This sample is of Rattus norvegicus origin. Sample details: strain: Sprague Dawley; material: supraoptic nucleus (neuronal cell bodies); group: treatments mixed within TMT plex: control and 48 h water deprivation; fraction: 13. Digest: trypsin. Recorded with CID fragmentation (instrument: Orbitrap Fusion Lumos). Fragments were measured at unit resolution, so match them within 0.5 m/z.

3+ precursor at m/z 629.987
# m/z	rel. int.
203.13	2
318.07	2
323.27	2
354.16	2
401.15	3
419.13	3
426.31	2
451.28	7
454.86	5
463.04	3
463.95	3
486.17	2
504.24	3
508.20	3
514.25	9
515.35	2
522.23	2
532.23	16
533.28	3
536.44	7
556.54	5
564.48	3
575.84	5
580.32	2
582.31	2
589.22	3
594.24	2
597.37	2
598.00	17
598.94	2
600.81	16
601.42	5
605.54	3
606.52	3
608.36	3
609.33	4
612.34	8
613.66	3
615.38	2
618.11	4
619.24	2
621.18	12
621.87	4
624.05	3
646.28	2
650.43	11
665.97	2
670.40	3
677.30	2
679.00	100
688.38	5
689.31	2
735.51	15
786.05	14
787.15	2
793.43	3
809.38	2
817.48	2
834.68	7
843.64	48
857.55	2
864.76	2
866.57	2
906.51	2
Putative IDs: {"AMDTLGVEYGDK(tmtpro)ER": 0.99}
Theoretical neutral mass: 1886.9369 Da
Backbone bonds with an ion: 7 of 13
From protein: Guanine nucleotide-binding protein G(o) subunit alpha (Gnao1, P59215)
Protein positions: 87-100
Species: Rattus norvegicus
Residues whose order the peaks leave open: A1-M2, Y9-R14
Peak annotations:
y7(2+): 600.81
y8(2+): 650.43
y9(2+): 679.00
y10(2+): 735.51
y11(2+): 786.05
y12(2+): 843.64
b3: 318.07
b4: 419.13
b5: 532.23
b6: 589.22
b7: 688.38
b8: 817.48
b5-18: 514.25
b5-18 M+1: 515.35
b5 M+1: 533.28
b7 M+1: 689.31